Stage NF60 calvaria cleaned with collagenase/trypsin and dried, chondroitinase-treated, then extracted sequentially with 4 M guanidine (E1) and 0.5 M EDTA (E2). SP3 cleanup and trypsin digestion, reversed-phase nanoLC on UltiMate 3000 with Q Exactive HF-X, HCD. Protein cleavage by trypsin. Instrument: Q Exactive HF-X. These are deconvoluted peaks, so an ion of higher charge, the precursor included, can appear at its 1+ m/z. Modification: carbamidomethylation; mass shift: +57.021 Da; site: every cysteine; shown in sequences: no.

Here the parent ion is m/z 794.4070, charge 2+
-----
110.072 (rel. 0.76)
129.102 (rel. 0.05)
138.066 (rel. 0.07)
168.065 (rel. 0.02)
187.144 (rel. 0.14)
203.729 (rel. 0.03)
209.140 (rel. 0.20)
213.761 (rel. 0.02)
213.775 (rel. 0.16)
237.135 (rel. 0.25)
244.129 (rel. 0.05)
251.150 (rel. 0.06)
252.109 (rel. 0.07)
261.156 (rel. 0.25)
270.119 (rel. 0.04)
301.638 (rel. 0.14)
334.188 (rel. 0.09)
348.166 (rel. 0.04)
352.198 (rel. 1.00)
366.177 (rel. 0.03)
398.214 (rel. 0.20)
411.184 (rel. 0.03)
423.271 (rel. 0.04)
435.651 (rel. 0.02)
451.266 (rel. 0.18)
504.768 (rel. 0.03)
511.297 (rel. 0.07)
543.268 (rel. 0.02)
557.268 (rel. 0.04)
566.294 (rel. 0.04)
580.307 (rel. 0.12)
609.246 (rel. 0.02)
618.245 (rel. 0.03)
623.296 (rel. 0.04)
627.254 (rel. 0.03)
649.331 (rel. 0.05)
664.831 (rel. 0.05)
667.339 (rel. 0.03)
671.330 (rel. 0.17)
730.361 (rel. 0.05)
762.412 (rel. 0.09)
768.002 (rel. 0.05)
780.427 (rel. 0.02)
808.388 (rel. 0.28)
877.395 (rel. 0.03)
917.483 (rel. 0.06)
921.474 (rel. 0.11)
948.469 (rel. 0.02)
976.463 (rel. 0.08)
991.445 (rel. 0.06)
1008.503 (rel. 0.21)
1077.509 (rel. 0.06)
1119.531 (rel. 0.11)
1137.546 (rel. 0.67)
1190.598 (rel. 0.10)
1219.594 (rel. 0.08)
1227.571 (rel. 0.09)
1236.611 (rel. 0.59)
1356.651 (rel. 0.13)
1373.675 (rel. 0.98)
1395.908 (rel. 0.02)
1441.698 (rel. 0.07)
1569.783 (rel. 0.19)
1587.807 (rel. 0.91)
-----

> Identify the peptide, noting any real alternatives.
TLHVESLHCLHNK
Estimated probability: 99%

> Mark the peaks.
imm H 110.072, y1-H2O 129.102, a2 187.144, internal HV-CO 209.140, internal HV 237.135, y2-NH3 244.129, internal LH 251.150, internal HN 252.109, y2 261.156, b3-H2O 334.188, internal HVE-H2O 348.166, b3 352.198, internal HVE 366.177, y3 398.214, a4 423.271, b4 451.266, y4 511.297, b5 580.307, b6-H2O 649.331, b6 667.339, y5 671.330, b7-H2O 762.412, b7 780.427, y6 808.388, b8 917.483, y7 921.474, y8 1008.503, b9 1077.509, y9-H2O 1119.531, y9 1137.546, b10 1190.598, y10-NH3 1219.594, y10 1236.611, y11-NH3 1356.651, y11 1373.675, b12 1441.698, p 1587.807

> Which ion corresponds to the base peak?
Assignment for m/z 352.198: b3, i.e. the first 3 residues (TLH), charge 1+.